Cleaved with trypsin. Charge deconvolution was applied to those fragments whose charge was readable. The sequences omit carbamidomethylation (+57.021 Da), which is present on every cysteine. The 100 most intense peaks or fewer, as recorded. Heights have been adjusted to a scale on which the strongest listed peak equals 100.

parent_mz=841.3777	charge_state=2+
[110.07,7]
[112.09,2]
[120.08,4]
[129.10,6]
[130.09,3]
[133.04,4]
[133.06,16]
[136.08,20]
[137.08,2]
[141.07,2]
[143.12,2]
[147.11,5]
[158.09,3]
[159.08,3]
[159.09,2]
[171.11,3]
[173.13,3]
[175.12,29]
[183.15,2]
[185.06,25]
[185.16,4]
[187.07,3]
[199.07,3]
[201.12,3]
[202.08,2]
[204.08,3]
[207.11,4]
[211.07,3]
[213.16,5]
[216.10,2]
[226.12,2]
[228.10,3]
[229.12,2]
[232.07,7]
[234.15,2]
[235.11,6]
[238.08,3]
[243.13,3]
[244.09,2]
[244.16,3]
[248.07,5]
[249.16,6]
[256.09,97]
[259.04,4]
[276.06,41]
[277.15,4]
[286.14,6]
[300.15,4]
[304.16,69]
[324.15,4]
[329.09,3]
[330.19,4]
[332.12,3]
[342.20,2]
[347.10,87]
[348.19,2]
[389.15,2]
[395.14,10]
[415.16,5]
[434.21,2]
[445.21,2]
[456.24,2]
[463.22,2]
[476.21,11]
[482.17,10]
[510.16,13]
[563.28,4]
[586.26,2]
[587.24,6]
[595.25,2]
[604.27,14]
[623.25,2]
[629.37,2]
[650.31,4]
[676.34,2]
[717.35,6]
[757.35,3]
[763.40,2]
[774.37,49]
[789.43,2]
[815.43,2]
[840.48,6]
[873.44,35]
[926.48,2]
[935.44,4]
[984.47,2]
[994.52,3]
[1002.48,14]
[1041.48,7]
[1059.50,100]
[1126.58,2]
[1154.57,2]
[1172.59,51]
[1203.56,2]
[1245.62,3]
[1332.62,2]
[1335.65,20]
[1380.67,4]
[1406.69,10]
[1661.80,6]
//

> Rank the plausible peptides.
DCAYLGEVGIQGDER (high)

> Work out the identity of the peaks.
immonium R-NH3 at 112.09, immonium C(cam) at 133.04, immonium Y at 136.08, immonium Y isotope at 137.08, internal LG-CO at 143.12, y1-NH3 at 158.09, internal GE-CO at 159.08, internal LG at 171.11, y1 at 175.12, internal GE at 187.07, internal EV-CO at 201.12, internal CA-CO at 204.08, internal AY-CO at 207.11, internal EV at 229.12, internal CA at 232.07, internal AY at 235.11, a2 at 248.07, internal YL-CO at 249.16, b2 at 276.06, internal YL at 277.15, internal GEV at 286.14, internal LGE at 300.15, y2 at 304.16, b3-H2O at 329.09, b3 at 347.10, internal AYL at 348.19, internal CAY at 395.14, internal YLGE at 463.22, y4 at 476.21, a4 at 482.17, b4 at 510.16, y5-H2O at 586.26, y5-NH3 at 587.24, a5 at 595.25, y5 at 604.27, b5 at 623.25, y6 at 717.35, y7-NH3 at 757.35, y7 at 774.37, y8 at 873.44, y9-H2O at 984.47, y9 at 1002.48, y10-H2O at 1041.48, y10 at 1059.50, y11 at 1172.59, y12 at 1335.65, y13 at 1406.69

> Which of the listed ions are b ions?
b2, b3, b4 and b5.

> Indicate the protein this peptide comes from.
Uncharacterized protein LOC118271978 (LOC118271978, A0A9R0D8B3, Spodoptera frugiperda), residues 84 to 98 (not unique: other genes encoding it, 2).

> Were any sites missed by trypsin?
No, none.

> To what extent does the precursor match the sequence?
m/z calculated: 841.3780. Resulting error: -0.3 ppm.